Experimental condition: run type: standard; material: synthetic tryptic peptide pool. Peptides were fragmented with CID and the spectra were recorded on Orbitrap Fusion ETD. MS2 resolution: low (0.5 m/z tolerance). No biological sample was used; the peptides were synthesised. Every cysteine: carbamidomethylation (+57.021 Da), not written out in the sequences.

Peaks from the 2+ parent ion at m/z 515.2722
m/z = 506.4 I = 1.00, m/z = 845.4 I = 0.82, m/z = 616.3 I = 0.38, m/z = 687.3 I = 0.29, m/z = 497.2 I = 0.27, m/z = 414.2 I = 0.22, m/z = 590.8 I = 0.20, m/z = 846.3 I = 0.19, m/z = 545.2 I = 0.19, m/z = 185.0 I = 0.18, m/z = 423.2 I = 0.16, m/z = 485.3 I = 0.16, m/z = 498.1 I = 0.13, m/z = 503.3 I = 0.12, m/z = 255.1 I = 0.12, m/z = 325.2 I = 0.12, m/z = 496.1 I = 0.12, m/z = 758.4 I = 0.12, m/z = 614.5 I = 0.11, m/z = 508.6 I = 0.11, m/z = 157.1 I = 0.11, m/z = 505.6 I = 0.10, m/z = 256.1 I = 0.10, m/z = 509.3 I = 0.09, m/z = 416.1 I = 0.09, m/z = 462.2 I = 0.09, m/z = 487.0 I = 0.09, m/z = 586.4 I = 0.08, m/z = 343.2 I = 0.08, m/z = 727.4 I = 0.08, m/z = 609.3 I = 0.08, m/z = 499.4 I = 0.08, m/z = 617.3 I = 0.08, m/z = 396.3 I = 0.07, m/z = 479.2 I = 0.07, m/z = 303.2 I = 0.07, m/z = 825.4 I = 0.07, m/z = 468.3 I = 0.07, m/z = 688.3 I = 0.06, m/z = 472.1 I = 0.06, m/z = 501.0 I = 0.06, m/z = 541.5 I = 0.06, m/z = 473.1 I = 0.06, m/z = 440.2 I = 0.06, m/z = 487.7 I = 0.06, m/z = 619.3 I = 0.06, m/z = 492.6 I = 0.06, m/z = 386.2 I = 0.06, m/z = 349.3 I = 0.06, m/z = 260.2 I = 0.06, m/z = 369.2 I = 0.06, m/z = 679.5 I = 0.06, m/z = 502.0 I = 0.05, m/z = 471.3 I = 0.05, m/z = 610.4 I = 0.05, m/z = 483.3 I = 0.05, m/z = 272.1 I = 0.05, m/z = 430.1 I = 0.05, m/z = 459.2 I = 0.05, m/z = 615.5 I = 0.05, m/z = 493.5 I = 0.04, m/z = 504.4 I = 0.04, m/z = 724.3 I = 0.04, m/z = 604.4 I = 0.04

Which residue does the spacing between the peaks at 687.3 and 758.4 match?
A difference of 71.1 is observed; it matches alanine (A), residue mass 71.0.

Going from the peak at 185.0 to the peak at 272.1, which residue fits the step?
The separation is 87.1, consistent with serine (S) at residue mass 87.0.

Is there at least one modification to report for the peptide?
None.

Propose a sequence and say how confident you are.
AISAAAEIFH
Confidence in the match: 0.99

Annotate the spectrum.
m/z 157.1: a2
m/z 185.0: b2
m/z 272.1: b3
m/z 303.2: y2
m/z 325.2: b4-H2O
m/z 343.2: b4
m/z 386.2: a5
m/z 396.3: b5-H2O
m/z 414.2: b5
m/z 416.1: y3
m/z 423.2: y8^2
m/z 485.3: b6
m/z 506.4: prec-H2O^2
m/z 545.2: y4
m/z 616.3: y5
m/z 617.3: y5 isotope
m/z 687.3: y6
m/z 688.3: y6 isotope
m/z 727.4: b8
m/z 758.4: y7
m/z 845.4: y8
m/z 846.3: y8 isotope